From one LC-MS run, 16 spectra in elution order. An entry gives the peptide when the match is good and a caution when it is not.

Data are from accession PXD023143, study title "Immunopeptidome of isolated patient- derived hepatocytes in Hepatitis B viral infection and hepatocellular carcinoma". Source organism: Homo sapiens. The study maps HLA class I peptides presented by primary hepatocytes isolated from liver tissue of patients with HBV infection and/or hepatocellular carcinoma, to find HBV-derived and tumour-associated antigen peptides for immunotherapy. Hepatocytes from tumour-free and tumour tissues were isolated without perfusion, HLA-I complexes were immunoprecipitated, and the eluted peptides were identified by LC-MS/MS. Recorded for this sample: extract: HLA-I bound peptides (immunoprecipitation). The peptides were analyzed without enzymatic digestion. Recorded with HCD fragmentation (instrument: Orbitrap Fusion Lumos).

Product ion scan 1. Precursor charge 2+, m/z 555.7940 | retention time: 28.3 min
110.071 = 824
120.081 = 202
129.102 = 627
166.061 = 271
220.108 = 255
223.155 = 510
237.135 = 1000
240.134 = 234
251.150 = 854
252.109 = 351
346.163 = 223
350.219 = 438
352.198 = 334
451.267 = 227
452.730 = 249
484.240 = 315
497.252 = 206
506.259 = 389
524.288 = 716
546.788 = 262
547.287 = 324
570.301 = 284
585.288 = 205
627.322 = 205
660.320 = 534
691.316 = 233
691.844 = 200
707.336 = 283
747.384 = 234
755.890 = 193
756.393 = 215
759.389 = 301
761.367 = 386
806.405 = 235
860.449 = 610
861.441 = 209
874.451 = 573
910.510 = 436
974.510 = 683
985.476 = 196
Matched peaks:
660.320: y6
761.367: y7
874.451: y8
506.259: y9++
237.135: b2
350.219: b3
451.267: b4
806.405: b7
497.252: y9-H2O++
546.788: prec-H2O++
352.198: internal-HLT
484.240: internal-PEEK
110.071: Imm-H
547.287: prec-H2O++ 13C
Putative peptide: VHLTPEEKSA - probable, 95%
Elemental formula: C48H79N13O17
Backbone bonds with an ion: 5 of 9
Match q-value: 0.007
Taxon: Homo sapiens

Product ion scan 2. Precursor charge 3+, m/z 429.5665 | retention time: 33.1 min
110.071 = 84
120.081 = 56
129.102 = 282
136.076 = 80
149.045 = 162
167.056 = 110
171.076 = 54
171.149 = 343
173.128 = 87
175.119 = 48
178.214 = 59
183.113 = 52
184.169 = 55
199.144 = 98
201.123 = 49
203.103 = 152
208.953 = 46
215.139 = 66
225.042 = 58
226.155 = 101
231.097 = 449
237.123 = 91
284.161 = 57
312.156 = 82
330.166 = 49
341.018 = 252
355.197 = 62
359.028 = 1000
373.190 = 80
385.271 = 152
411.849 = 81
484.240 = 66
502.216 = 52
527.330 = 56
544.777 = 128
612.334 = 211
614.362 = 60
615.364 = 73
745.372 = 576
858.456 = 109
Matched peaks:
745.372: y6
373.190: y6++
858.456: y7
544.777: y9++
199.144: b2
502.216: y4-H2O
171.149: a2
312.156: internal-VTE-H2O
330.166: internal-VTE
355.197: internal-PKE
484.240: internal-PKEE
612.334: internal-PKEEK
Putative peptide: VVTEIPKEEKD - probable, 85%
Elemental formula: C56H95N13O21
Backbone bonds with an ion: 3 of 10
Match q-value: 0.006
Taxon: Homo sapiens

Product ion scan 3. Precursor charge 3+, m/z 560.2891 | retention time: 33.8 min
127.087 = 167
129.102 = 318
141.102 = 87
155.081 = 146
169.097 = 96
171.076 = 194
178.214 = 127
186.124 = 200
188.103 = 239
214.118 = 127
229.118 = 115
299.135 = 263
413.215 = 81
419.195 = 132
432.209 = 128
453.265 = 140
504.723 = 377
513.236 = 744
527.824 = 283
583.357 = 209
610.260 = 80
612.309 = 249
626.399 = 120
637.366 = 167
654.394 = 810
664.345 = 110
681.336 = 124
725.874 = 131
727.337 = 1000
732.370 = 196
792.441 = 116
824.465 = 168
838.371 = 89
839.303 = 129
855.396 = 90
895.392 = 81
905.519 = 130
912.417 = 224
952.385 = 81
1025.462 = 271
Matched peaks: nothing assigned
Putative peptide: unknown

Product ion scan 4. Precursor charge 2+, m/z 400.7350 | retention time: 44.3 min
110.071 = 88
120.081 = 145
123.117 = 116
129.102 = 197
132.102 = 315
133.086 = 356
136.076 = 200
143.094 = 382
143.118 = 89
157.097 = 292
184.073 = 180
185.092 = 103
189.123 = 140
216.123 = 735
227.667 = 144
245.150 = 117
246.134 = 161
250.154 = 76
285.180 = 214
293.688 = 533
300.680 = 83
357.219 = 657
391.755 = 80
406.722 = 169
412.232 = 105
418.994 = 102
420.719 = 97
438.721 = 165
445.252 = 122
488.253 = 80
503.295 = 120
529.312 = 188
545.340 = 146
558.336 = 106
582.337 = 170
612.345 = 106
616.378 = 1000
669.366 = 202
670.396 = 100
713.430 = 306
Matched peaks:
132.102: y1
189.123: y2
545.340: y5
616.378: y6
713.430: y7
357.219: y7++
185.092: b2
412.232: b4
612.345: b6
669.366: b7
157.097: a2
582.337: internal-PARLSG
Putative peptide: SPARLSGL - probable, 90%
Elemental formula: C34H61N11O11
Backbone bonds with an ion: 6 of 7
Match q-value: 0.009
Taxon: Homo sapiens

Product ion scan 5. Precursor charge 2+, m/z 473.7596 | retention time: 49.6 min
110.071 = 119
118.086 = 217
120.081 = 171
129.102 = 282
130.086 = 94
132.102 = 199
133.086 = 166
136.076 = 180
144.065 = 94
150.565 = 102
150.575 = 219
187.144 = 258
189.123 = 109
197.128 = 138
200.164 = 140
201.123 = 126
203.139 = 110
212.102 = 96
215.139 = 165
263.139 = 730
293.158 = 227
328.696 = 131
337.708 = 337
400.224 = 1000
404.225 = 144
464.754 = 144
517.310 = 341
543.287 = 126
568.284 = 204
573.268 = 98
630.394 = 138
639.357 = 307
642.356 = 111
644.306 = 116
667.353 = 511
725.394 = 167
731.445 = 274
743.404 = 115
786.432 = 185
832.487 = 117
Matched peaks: nothing assigned
Putative peptide: no peptide assigned
A peptide near this m/z would explain some peaks: ITTLITAGR, 2+, precursor 473.29. Ions: b2 215.139, y4 404.225, y5 517.310, y6 630.394, y7 731.445, y8 832.487

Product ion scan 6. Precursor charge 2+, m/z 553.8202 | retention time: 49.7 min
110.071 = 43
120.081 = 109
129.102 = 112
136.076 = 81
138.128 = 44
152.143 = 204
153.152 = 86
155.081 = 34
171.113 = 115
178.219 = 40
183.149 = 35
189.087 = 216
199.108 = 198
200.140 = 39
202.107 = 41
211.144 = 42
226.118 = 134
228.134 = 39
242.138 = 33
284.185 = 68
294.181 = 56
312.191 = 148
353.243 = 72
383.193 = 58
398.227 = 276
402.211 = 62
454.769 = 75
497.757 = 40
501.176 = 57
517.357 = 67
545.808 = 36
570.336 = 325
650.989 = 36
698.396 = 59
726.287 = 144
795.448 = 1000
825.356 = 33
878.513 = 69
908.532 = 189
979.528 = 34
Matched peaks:
570.336: y5
698.396: y6
795.448: y7
398.227: y7++
908.532: y8
454.769: y8++
199.108: b2
312.191: b3
294.181: b3-H2O
171.113: a2
183.149: internal-PL-CO
211.144: internal-PL
226.118: internal-PQ
Putative peptide: TPLPQPNRAL - probable, 90%
Elemental formula: C49H83N15O14
Backbone bonds with an ion: 4 of 9
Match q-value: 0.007
Taxon: Homo sapiens

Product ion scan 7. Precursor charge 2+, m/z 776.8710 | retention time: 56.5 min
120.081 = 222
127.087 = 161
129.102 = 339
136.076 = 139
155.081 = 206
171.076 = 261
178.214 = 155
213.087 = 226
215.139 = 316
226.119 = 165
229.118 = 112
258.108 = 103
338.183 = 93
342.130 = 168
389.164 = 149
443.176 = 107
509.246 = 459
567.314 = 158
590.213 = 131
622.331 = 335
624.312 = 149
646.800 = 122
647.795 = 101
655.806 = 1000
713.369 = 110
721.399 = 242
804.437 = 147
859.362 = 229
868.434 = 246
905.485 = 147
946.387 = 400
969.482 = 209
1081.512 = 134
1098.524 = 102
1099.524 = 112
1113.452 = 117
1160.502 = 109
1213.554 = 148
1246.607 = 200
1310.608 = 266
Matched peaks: nothing assigned
Putative peptide: not identified

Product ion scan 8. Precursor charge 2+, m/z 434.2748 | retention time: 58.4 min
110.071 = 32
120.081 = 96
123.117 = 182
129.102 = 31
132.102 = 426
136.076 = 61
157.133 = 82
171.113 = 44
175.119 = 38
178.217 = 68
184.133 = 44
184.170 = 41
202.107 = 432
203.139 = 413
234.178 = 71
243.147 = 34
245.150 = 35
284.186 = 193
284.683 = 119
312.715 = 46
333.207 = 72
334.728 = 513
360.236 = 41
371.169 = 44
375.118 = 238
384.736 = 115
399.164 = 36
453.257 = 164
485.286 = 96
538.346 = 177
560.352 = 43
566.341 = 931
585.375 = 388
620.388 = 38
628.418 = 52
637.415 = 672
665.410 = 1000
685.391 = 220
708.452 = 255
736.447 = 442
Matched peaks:
132.102: y1
203.139: y2
453.257: b5
566.341: b6
665.410: b7
333.207: b7++
736.447: b8
538.346: a6
637.415: a7
708.452: a8
171.113: internal-VA
Putative peptide: RPAGALVAL - probable, 85%
Elemental formula: C39H70N12O10
Backbone bonds with an ion: 4 of 8
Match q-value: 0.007
Taxon: Homo sapiens

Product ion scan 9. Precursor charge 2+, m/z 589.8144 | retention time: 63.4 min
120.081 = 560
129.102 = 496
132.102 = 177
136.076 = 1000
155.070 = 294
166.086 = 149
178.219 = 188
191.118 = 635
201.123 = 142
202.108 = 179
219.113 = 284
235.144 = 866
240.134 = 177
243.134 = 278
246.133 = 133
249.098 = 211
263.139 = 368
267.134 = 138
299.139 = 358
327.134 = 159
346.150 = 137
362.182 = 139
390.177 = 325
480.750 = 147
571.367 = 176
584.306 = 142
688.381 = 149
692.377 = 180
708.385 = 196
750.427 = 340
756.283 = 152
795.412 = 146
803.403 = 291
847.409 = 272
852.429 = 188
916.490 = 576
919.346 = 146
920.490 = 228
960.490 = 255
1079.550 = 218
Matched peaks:
688.381: y5
803.403: y6
916.490: y7
1079.550: y8
263.139: b2
847.409: b7
235.144: a2
136.076: Imm-Y
Putative peptide: VYLDVQEKW-(-0.98) - probable, 90%
Elemental formula: C56H83N13O15
Backbone bonds with an ion: 5 of 8
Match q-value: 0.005
Taxon: Homo sapiens

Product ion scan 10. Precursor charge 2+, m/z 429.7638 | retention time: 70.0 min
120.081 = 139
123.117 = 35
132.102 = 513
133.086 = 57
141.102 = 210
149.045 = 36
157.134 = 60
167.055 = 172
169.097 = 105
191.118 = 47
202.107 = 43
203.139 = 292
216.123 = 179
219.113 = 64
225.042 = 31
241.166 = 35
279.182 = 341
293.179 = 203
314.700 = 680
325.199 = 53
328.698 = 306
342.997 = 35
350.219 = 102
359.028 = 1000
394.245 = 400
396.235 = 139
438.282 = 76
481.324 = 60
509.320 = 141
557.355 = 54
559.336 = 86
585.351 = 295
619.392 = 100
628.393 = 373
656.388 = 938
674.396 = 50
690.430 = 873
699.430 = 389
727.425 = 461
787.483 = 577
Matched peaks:
132.102: y1
203.139: y2
619.392: y5
690.430: y6
787.483: y7
394.245: y7++
169.097: b2
396.235: b4
509.320: b5
656.388: b6
328.698: b6++
727.425: b7
141.102: a2
481.324: a5
628.393: a6
699.430: a7
191.118: internal-FA-CO
219.113: internal-FA
325.199: internal-PAR
438.282: internal-PARL
585.351: internal-PARLF
120.081: Imm-F
Putative peptide: APARLFAL - confident, 98%
Elemental formula: C41H67N11O9
Backbone bonds with an ion: 7 of 7
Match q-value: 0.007
Taxon: Homo sapiens

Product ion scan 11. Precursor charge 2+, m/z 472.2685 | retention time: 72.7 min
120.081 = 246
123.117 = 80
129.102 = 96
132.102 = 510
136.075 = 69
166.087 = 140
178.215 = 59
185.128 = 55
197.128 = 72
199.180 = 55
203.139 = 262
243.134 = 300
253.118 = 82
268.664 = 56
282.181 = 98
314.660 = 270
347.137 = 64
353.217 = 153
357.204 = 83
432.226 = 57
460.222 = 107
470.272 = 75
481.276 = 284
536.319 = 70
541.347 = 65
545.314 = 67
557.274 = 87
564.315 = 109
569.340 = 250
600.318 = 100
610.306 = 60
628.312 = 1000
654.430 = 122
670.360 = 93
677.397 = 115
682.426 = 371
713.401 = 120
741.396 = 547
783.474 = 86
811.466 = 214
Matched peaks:
132.102: y1
203.139: y2
282.181: b3
353.217: b4
481.276: b6
628.312: b7
741.396: b8
185.128: y2-H2O
564.315: b7-CH4SO
610.306: b7-H2O
677.397: b8-CH4SO
600.318: a7
713.401: a8
347.137: internal-AAGM(+15.99)
557.274: internal-PLAAGM(+15.99)
Putative peptide: APLAAGM(+15.99)IAL - confident, 98%
Elemental formula: C42H74N10O12S
Backbone bonds with an ion: 6 of 9
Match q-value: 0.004

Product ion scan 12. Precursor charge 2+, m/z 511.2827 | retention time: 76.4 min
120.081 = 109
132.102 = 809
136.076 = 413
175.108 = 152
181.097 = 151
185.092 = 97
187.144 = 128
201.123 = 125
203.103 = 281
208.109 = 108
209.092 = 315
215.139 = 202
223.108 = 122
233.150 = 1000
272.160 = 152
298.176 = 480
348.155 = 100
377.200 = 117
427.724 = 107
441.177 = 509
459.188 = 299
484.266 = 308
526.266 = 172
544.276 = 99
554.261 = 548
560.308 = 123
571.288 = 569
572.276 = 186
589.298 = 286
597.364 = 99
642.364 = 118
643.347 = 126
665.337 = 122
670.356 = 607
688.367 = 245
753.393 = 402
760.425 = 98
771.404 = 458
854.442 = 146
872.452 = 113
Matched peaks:
132.102: y1
233.150: y2
589.298: b5
688.367: b6
215.139: y2-H2O
208.109: b2-H2O
209.092: b2-NH3
459.188: b4-NH3
571.288: b5-H2O
572.276: b5-NH3
670.356: b6-H2O
771.404: b7-H2O
872.452: b8-H2O
175.108: internal-TT-CO
185.092: internal-TT-H2O
201.123: internal-SL
203.103: internal-TT
348.155: internal-PYS
560.308: internal-PYSLV
136.076: Imm-Y
Putative peptide: QPYSLVTTL - probable, 95%
Elemental formula: C47H76N10O15
Backbone bonds with an ion: 4 of 8
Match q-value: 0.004
Taxon: Homo sapiens

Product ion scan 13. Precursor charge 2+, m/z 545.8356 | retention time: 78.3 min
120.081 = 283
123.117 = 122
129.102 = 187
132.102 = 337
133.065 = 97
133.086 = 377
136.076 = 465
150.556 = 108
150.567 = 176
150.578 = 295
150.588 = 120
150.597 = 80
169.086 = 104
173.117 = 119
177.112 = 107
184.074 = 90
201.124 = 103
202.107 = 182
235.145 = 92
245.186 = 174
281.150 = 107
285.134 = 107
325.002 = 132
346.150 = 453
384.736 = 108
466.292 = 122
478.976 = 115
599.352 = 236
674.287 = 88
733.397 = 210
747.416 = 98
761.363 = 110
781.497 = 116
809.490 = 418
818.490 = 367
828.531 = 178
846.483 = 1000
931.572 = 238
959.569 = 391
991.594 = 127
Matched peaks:
132.102: y1
245.186: y2
828.531: y7
991.594: y8
733.397: b6
846.483: b7
959.569: b8
235.145: a2
818.490: a7
931.572: a8
136.076: Imm-Y
Putative peptide: VYNRLSLLL - probable, 90%
Elemental formula: C51H87N13O13
Backbone bonds with an ion: 5 of 8
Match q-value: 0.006
Taxon: Homo sapiens

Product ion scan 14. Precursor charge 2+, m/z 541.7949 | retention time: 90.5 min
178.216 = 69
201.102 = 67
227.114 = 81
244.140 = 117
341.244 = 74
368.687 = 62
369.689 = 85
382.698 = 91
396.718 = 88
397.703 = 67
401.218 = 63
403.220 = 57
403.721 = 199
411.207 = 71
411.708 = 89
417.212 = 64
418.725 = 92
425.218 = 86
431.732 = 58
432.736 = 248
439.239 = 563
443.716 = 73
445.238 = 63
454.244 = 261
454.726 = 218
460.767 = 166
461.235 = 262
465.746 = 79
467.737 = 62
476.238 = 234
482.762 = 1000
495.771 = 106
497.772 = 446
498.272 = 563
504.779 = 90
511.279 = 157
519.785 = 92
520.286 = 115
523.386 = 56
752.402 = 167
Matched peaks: nothing assigned
Putative peptide: no peptide assigned

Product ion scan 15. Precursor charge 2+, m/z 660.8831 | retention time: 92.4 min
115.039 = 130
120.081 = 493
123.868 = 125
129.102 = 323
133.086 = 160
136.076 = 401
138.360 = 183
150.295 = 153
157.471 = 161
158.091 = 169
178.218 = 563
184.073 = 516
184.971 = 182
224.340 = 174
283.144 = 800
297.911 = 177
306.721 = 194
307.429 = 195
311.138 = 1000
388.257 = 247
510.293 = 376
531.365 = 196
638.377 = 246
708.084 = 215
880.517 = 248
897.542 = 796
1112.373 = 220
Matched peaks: nothing assigned
Putative peptide: no reliable match

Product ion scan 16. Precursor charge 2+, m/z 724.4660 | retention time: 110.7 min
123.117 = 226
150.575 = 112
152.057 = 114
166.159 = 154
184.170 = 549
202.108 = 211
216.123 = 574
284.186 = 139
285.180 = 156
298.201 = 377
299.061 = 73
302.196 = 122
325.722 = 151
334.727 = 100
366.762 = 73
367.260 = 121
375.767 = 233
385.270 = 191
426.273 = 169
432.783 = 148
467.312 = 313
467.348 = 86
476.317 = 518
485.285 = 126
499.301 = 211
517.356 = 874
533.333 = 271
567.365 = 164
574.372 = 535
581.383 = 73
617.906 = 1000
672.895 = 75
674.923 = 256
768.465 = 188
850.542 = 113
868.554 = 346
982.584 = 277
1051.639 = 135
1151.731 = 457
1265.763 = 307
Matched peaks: nothing assigned
Putative peptide: unknown